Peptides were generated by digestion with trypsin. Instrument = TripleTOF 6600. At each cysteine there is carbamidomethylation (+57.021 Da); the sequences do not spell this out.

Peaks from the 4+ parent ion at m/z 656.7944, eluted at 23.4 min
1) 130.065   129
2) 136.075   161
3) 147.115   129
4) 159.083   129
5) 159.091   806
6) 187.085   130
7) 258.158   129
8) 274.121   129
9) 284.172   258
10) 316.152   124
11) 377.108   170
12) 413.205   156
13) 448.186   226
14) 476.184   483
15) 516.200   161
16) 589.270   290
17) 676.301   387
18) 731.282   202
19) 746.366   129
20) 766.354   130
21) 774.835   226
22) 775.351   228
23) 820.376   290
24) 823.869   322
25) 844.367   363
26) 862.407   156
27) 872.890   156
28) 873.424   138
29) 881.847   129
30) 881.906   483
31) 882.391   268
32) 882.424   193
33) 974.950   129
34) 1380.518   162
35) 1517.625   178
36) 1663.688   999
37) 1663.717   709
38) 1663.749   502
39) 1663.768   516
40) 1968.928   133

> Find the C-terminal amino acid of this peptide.
Lysine, written K.

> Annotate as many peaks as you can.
{"y1 +K": 147.115, "y2 +H": 284.172, "y3 +E": 413.205, "y6 +DEY": 820.376, "y6 3+": 274.121, "y12 2+": 746.366, "y13 2+ +G": 774.835, "y14 +D": 1663.717, "y15 2+ +V": 881.906, "y16 2+ +W": 974.950, "b3 +CSE": 377.108, "b4 +V": 476.184, "b5 +I": 589.270, "b6 +S": 676.301, "b7 +W": 862.407, "y13-NH3 2+": 766.354, "y14-NH3 2+": 823.869, "y15-H2O 2+": 872.890, "b7-H2O": 844.367, "a4": 448.186, "SEV internal": 316.152, "Imm-Y": 136.075, "Imm-W": 159.091}

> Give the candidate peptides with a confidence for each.
1. CSEVISWVDGNQTAEKDEYEHK	confident

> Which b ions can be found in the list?
b3, b4, b5, b6 and b7.

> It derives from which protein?
Chaperone protein DnaK (T265_06061, A0A074ZLZ6), residues 572 to 593 (other genes whose proteins hold it: 1).

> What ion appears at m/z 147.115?
m/z 147.115 is assigned as y1, that is, the last residue (K), charge 1+.